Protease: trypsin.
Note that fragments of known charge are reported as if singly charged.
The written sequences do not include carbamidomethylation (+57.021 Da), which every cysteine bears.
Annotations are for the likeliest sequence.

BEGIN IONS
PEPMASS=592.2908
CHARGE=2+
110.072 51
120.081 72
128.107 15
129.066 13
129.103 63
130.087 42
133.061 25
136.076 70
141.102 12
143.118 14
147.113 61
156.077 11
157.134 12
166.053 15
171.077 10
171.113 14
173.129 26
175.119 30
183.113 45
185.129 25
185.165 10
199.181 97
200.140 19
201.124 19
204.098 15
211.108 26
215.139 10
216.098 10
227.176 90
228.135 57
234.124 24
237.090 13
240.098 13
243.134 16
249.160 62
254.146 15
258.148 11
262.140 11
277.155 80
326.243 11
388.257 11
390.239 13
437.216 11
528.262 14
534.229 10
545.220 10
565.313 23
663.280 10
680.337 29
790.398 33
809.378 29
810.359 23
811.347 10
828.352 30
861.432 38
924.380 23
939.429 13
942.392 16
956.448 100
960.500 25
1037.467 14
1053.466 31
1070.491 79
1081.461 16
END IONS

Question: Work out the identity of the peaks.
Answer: [(956.448, "y7"), (1070.491, "y8"), (120.081, "imm F"), (129.103, "y1-H2O"), (147.113, "y1"), (228.135, "b2"), (130.087, "y1-NH3"), (1053.466, "y8-NH3"), (809.378, "y6"), (680.337, "y5"), (211.108, "b2-NH3"), (565.313, "y4"), (200.140, "a2"), (1037.467, "b8"), (939.429, "y7-NH3"), (262.140, "y2"), (534.229, "int. DRFD")]

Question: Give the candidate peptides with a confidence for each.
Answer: INFEDRFDK, secure, 99%

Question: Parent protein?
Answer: Transmembrane 9 superfamily member (LOC118269116, A0A9R0D4G3, Spodoptera frugiperda), residues 188 to 196 (not unique: other genes encoding it, 1).

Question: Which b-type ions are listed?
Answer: b2 and b8.

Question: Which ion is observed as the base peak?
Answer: m/z 956.448 is identified as y7, representing the last 7 residues (FEDRFDK), charge 1+.